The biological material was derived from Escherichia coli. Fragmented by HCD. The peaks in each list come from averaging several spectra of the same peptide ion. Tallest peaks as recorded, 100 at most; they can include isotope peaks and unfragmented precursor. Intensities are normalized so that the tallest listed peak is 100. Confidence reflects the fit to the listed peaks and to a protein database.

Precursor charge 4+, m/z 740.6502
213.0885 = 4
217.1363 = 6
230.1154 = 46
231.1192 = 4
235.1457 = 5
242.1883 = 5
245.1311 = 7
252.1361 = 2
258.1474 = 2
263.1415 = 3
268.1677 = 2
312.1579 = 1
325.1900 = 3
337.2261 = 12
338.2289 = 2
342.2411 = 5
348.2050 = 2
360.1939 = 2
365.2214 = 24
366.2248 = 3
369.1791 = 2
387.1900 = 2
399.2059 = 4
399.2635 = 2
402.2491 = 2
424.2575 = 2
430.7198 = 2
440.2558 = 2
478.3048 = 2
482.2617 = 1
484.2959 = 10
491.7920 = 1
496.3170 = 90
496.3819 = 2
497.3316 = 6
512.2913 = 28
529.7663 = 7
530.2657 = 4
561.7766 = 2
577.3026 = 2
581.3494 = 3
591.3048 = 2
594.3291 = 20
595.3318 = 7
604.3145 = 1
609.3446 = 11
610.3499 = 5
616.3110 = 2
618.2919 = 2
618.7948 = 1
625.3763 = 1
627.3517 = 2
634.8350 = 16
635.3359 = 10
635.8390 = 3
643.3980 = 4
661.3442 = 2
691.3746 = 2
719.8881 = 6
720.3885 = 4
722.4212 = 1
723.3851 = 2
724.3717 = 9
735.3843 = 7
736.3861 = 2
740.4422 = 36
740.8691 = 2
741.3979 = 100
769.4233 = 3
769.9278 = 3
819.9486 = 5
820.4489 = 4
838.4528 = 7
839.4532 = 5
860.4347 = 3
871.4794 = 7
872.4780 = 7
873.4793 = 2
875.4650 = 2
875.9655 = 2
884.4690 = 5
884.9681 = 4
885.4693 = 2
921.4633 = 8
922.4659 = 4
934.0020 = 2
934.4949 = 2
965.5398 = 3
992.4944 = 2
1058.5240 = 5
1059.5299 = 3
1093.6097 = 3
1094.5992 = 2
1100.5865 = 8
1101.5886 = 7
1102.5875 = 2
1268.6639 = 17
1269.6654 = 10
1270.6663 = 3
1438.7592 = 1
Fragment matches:
242.1883	b2
258.1474	int TVG
268.1677	int GIP
325.1900	int PLN
348.2050	int PIH
387.1900	int ETVG
402.2491	y4
424.2575	int PLNV
529.7663	y9 2+
530.2657	y9 2+ isotope
577.3026	y10-H2O 2+
591.3048	int PIHWG
634.8350	y11 2+
635.3359	y11 2+ isotope
635.8390	y11 2+ 2nd isotope
691.3746	y12 2+
719.8881	y13 2+
720.3885	y13 2+ isotope
735.3843	y7
736.3861	y7 isotope
769.4233	y14 2+
769.9278	y14 2+ isotope
819.9486	y15 2+
820.4489	y15 2+ isotope
875.4650	y16-H2O 2+
875.9655	y16-H2O 2+ isotope
884.4690	y16 2+
884.9681	y16 2+ isotope
885.4693	y16 2+ 2nd isotope
921.4633	y8
922.4659	y8 isotope
934.0020	y17 2+
934.4949	y17 2+ isotope
965.5398	b9
1058.5240	y9
1059.5299	y9 isotope
1093.6097	b10
1094.5992	b10 isotope
1268.6639	y11
1269.6654	y11 isotope
1270.6663	y11 2nd isotope
1438.7592	y13
ID: LKPLNVN[Deamidated]GQQVETVGIPIHWGFEGVAR
Match probability: 90%
Next best: LKPLNVNGQ[Deamidated]QVETVGIPIHWGFEGVAR, probability 5%
Molecular formula: C135H211N37O38
Monoisotopic mass: 2958.5716 Da
Backbone bonds with an ion: 13 of 26
Protein match: Formate dehydrogenase, nitrate-inducible, major subunit (fdnG, P24183)
Protein positions: 957-983
Protein's organism: Escherichia coli
Stretches of unproven order: L1-K2, P3-Q9, P17-I18, G21-E23, G24-R27